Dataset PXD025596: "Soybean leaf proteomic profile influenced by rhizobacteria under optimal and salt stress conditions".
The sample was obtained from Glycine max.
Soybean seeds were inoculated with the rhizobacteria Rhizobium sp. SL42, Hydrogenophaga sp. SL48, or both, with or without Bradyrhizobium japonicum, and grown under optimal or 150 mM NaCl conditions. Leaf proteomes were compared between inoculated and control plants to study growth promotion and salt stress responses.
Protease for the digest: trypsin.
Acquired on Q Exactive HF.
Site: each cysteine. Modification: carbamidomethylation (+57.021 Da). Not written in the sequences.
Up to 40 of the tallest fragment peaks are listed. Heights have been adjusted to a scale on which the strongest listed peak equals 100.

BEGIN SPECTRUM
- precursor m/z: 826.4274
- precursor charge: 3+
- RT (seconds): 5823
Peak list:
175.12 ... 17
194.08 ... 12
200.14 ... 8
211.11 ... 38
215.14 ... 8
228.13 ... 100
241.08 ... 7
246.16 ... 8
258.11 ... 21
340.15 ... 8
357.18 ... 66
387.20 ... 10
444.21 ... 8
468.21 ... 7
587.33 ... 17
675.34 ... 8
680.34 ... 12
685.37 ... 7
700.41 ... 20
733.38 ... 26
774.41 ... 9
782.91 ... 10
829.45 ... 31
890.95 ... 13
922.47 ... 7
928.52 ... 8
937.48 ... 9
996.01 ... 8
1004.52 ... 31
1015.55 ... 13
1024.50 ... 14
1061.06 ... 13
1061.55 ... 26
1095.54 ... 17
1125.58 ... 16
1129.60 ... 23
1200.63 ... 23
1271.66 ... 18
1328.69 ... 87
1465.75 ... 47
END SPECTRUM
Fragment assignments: y1 +R at 175.12, y2 +A at 246.16, y5 +NNL at 587.33, y6 +I at 700.41, y7 +E at 829.45, y8 +V at 928.52, y9 +S at 1015.55, y10 +N at 1129.60, y11 +A at 1200.63, y12 +A at 1271.66, y13 +G at 1328.69, y14 +H at 1465.75, y14 2+ at 733.38, y15 2+ +V at 782.91, y17 2+ +TD at 890.95, y20 2+ +GGI at 1004.52, y21 2+ +L at 1061.06, y22 2+ +E at 1125.58, b2 +VQ at 228.13, b3 +E at 357.18, y20-NH3 2+ at 996.01, b2-NH3 at 211.11, b3-NH3 at 340.15, a2 at 200.14, internal IT at 215.14, internal QE at 258.11, y21 2+ iso1 at 1061.55
Assignment: VQELGGITDVHGAANSVEINNLAR
Match confidence: 99%
Other candidates: n/a
Mods: none | Monoisotopic mass: 2476.2670 Da | Precursor mass error: -2.7 ppm | Share of listed intensity explained: 84% | Bonds covered: 17 of 23 | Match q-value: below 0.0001 | Residues whose order the peaks leave open: V1-Q2, G5-I7, T8-D9, N20-L22